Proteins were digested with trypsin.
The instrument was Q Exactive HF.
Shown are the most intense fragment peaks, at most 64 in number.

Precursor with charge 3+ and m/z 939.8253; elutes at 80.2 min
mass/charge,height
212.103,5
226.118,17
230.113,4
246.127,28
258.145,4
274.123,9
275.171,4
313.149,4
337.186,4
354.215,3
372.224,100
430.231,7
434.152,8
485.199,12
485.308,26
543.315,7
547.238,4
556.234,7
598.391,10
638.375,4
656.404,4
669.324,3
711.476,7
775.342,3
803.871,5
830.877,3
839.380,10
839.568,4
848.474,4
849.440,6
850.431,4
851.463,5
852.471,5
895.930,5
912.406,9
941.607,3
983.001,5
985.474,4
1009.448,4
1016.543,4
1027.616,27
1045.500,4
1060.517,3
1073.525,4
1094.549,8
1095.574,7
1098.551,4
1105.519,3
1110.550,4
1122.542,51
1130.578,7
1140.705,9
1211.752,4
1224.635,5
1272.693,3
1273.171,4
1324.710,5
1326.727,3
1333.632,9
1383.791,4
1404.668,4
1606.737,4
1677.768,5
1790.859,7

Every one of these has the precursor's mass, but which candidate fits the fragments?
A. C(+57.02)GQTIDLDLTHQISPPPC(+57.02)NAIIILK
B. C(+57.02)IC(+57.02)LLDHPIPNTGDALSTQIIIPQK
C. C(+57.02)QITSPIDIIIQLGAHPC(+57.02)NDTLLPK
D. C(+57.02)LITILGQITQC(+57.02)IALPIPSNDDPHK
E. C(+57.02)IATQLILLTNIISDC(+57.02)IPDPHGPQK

B, that is, C(+57.02)IC(+57.02)LLDHPIPNTGDALSTQIIIPQK. Ion matches (b and y): 0 for A, 25 for B, 0 for C, 2 for D and 4 for E.

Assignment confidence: 0.99
Peak labels:
212.10 internal PN
226.12 internal PQ
230.11 internal TQ
246.13 a2
258.15 y2-17
274.12 b2
275.17 y2
313.15 internal PNT
354.22 y3-18
372.22 y3
430.23 internal LSTQ
434.15 b3
485.20 internal PNTGD
485.31 y4
547.24 b4
556.23 internal PNTGDA
598.39 y5
711.48 y6
775.34 b6
803.87 b14(2+)
830.88 b15-17(2+)
839.38 b15(2+)
848.47 y16(2+)
895.93 b16(2+)
912.41 b7
1009.45 b8
1027.62 y9
1045.50 b19-17(2+)
1094.55 a9
1110.55 b20(2+)
1122.54 b9
1140.71 y10
1272.69 y23(2+)
1333.63 b11
1383.79 y13
1606.74 b14
1677.77 b15
1790.86 b16